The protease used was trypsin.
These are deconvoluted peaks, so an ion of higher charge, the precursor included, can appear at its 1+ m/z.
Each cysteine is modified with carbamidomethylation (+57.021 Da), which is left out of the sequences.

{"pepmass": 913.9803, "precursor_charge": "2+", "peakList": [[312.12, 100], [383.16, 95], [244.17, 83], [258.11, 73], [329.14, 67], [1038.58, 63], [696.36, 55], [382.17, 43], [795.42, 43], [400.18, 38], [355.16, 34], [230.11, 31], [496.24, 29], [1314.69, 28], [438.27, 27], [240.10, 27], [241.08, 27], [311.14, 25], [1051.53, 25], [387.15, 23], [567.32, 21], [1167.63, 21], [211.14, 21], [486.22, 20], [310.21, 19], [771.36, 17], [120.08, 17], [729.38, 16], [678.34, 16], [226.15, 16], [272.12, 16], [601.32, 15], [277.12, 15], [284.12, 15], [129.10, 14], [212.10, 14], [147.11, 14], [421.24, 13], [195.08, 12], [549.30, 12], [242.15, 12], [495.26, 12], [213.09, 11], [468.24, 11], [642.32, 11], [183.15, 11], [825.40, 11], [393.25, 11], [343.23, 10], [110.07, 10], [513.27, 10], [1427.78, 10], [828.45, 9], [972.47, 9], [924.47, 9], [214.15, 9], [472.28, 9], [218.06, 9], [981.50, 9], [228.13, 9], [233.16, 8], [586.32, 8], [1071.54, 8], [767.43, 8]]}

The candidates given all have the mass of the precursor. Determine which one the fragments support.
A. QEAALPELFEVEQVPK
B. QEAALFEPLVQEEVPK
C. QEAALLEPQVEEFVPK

QEAALFEPLVQEEVPK (B). How many b and y ions does each candidate match? 10 for A, 15 for B and 9 for C.

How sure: very strong, 99%
Peak labels: y1 +K at 147.11, y2 +P at 244.17, y3 +V at 343.23, y4 +E at 472.28, y5 +E at 601.32, y6 +Q at 729.38, y7 +V at 828.45, y9 +PL at 1038.58, y10 +E at 1167.63, y11 +F at 1314.69, y12 +L at 1427.78, b2 +QE at 258.11, b3 +A at 329.14, b4 +A at 400.18, b5 +L at 513.27, y1-H2O at 129.10, y2-H2O at 226.15, b2-H2O at 240.10, b2-NH3 at 241.08, b3-H2O at 311.14, b3-NH3 at 312.12, b4-H2O at 382.17, b4-NH3 at 383.16, b5-H2O at 495.26, b5-NH3 at 496.24, b7-H2O at 771.36, b9-H2O at 981.50, a2 at 230.11, internal-PL-CO at 183.15, internal-PL at 211.14, internal-VQ at 228.13, internal-EAA at 272.12, internal-FE at 277.12, internal-PLV at 310.21, internal-QEE at 387.15, internal-PLVQ at 438.27, internal-VQEE at 486.22, internal-PLVQE at 567.32, internal-PLVQEE at 696.36, imm. F at 120.08